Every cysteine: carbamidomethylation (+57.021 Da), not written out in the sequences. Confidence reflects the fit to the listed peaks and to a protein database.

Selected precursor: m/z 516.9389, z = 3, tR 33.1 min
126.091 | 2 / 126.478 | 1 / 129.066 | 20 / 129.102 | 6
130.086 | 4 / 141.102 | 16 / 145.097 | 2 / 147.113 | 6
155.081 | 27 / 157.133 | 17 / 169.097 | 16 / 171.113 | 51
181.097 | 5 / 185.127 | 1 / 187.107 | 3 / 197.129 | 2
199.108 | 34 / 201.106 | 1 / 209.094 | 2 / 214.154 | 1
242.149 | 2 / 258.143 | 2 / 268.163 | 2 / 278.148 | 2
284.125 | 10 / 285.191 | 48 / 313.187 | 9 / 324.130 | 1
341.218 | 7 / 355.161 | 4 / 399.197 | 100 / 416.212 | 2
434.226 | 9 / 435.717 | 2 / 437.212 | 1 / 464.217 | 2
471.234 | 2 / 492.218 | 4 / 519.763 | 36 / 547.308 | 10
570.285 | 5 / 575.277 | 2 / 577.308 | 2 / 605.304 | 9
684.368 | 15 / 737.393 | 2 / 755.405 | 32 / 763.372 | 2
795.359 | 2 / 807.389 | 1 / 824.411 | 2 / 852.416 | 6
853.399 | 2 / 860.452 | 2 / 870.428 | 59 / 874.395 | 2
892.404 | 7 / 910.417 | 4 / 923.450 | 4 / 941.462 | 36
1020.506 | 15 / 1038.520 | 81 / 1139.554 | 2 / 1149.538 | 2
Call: AGAIPTPAN[+0.9840]AHLGTEK (very strong)
Formula: C67H109N19O23
Calculated monoisotopic mass: 1547.7944 Da
Cleavages seen: 11 of 15
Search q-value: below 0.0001
From protein: Uncharacterized protein (SMACR_04724, A0A8S8ZL00)
Protein positions: 20-35
Precursor neutral mass: 1547.795 Da
Order not shown by the fragments: A1-G2, A3-I4, G13-E15
Annotation:
126.091 | 2 "?" / 126.478 | 1 "?" / 129.066 | 20 "b2" / 129.102 | 6 "y1-18"
130.086 | 4 "y1-17" / 141.102 | 16 "internal PA-28" / 145.097 | 2 "?" / 147.113 | 6 "y1"
155.081 | 27 "?" / 157.133 | 17 "internal AI-28" / 169.097 | 16 "internal PA" / 171.113 | 51 "internal LG"
181.097 | 5 "internal PT-18" / 185.127 | 1 "internal AI" / 187.107 | 3 "?" / 197.129 | 2 "?"
199.108 | 34 "internal PT" / 201.106 | 1 "?" / 209.094 | 2 "?" / 214.154 | 1 "?"
242.149 | 2 "internal GAI" / 258.143 | 2 "y2-18" / 268.163 | 2 "?" / 278.148 | 2 "?"
284.125 | 10 "internal PAN[+0.9840]" / 285.191 | 48 "a4" / 313.187 | 9 "b4" / 324.130 | 1 "internal N[+0.9840]AH"
341.218 | 7 "?" / 355.161 | 4 "internal PAN[+0.9840]A" / 399.197 | 100 "?" / 416.212 | 2 "y4-18"
434.226 | 9 "y4" / 435.717 | 2 "y8(2+)" / 437.212 | 1 "internal N[+0.9840]AHL" / 464.217 | 2 "?"
471.234 | 2 "y9(2+)" / 492.218 | 4 "internal PAN[+0.9840]AH" / 519.763 | 36 "y10(2+)" / 547.308 | 10 "y5"
570.285 | 5 "y11(2+)" / 575.277 | 2 "?" / 577.308 | 2 "?" / 605.304 | 9 "internal PAN[+0.9840]AHL"
684.368 | 15 "y6" / 737.393 | 2 "y7-18" / 755.405 | 32 "y7" / 763.372 | 2 "?"
795.359 | 2 "?" / 807.389 | 1 "?" / 824.411 | 2 "?" / 852.416 | 6 "y8-18"
853.399 | 2 "y8-17" / 860.452 | 2 "?" / 870.428 | 59 "y8" / 874.395 | 2 "?"
892.404 | 7 "?" / 910.417 | 4 "?" / 923.450 | 4 "y9-18" / 941.462 | 36 "y9"
1020.506 | 15 "y10-18" / 1038.520 | 81 "y10" / 1139.554 | 2 "y11" / 1149.538 | 2 "?"

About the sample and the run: Source species: Sordaria macrospora. Conditions of this sample: strain: R19027 (wild type); genotype: wild type; genome: PRJNA391581; material: mycelium; time: 7 days; medium: BMM liquid medium; method: trypsin digestion, pH 8. Digestion: trypsin.